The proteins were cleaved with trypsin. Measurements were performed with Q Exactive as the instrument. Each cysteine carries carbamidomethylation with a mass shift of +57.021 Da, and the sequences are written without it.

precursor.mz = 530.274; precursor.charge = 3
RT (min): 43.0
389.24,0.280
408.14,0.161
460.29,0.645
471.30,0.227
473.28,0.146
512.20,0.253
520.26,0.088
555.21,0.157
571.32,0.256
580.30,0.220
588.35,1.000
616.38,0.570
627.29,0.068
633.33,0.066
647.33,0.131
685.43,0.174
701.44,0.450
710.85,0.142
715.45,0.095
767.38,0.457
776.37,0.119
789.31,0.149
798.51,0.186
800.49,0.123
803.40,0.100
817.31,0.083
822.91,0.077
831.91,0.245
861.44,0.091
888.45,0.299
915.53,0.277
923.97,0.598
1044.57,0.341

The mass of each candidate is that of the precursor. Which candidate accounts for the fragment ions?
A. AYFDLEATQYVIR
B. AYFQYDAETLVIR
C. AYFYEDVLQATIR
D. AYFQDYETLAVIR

Selected: C, AYFYEDVLQATIR.

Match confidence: 99%
Fragment ions: 408.14 -> internal YED | 460.29 -> y4 | 555.21 -> internal FYED | 571.32 -> y5-NH3 | 588.35 -> y5 | 701.44 -> y6 | 789.31 -> b6 | 915.53 -> y8 | 1044.57 -> y9